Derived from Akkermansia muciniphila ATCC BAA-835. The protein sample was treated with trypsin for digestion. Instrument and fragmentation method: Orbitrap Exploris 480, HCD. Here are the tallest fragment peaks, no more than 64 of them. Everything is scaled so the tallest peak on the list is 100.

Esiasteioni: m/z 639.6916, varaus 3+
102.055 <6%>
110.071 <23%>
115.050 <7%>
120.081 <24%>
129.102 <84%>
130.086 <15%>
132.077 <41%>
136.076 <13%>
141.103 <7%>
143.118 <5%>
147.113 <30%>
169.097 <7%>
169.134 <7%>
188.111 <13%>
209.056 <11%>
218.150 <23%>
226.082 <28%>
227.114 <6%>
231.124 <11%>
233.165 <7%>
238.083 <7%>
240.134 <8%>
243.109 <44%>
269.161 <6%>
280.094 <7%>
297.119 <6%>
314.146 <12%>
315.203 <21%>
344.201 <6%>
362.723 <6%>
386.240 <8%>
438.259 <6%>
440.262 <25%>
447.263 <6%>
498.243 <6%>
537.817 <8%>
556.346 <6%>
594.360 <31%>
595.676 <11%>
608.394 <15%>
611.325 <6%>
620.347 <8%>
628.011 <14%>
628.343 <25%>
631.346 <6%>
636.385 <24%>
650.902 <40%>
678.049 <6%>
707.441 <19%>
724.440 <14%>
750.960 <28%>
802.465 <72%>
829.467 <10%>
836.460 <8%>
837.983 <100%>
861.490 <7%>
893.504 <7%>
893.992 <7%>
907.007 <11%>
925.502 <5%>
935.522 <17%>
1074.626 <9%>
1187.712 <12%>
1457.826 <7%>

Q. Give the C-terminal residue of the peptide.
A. The residue is lysine (K).

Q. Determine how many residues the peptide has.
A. A total of 18 residues.

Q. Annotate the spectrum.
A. y16 2+ at 837.983, y1-H2O at 129.102, y15 2+ at 802.465, b2 at 243.109, y12 2+ at 650.902, y11 2+ at 594.360, y1 at 147.113, y14 2+ at 750.960, b2-NH3 at 226.082, y2 at 218.150, y13 2+ at 707.441, y1-NH3 at 130.086, y11 at 1187.712, b3 at 314.146, y16-NH3 2+ at 829.467, y10 at 1074.626, y10 2+ at 537.817, y17-NH3 2+ at 893.504, b3-NH3 at 297.119

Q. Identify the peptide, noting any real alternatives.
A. NQACSLILNGRITTTLAK
Probability correct: 0.99

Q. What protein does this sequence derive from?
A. Large ribosomal subunit protein bL17 (rplQ, B2UL54), residues 23 to 40.